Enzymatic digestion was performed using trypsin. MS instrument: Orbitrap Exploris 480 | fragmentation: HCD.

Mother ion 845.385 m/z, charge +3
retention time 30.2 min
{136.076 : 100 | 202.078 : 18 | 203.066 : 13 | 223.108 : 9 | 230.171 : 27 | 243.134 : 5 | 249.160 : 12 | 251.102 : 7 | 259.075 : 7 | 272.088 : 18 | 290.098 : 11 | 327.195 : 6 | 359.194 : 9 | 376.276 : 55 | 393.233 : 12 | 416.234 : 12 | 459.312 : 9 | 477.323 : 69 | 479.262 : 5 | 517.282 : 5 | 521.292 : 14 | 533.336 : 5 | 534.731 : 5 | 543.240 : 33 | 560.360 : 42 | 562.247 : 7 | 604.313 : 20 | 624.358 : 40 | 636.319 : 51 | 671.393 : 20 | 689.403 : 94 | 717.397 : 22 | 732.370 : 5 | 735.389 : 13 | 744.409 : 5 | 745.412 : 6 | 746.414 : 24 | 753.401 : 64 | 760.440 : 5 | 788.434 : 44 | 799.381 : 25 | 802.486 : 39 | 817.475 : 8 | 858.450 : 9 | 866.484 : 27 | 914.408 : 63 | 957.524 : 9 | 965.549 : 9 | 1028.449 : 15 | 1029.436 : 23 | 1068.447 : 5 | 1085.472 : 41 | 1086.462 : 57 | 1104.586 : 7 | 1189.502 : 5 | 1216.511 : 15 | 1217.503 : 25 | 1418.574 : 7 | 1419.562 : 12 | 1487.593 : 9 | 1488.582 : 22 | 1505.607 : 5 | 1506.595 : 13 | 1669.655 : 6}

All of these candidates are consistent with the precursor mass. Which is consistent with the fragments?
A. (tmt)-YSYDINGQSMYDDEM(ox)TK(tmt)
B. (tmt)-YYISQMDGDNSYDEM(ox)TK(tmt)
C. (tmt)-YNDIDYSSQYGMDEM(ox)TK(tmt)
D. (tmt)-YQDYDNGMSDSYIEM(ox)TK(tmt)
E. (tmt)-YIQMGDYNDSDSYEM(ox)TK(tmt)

Option D: (tmt)-YQDYDNGMSDSYIEM(ox)TK(tmt). How many b and y ions match? 5 for A, 5 for B, 6 for C, 15 for D and 5 for E.

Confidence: 99%
Assignments:
| m/z | ion |
|---|---|
| 136.076 | imm(Y) |
| 203.066 | internal SD |
| 223.108 | internal SY-CO |
| 230.171 | whole tag |
| 243.134 | internal IE |
| 251.102 | internal SY |
| 272.088 | internal SDS-H2O |
| 290.098 | internal SDS |
| 376.276 | y1 |
| 393.233 | b1 |
| 459.312 | y2-H2O |
| 477.323 | y2 |
| 521.292 | b2 |
| 560.360 | y3-CH4SO |
| 624.358 | y3 |
| 636.319 | b3 |
| 689.403 | y4-CH4SO |
| 735.389 | y4-H2O |
| 753.401 | y4 |
| 799.381 | b4 |
| 802.486 | y5-CH4SO |
| 866.484 | y5 |
| 914.408 | b5 |
| 965.549 | y6-CH4SO |
| 1028.449 | b6 |
| 1068.447 | b7-NH3 |
| 1085.472 | b7 |
| 1216.511 | b8 |
| 1418.574 | b10 |
| 1487.593 | b11-H2O |
| 1488.582 | b11-NH3 |
| 1505.607 | b11 |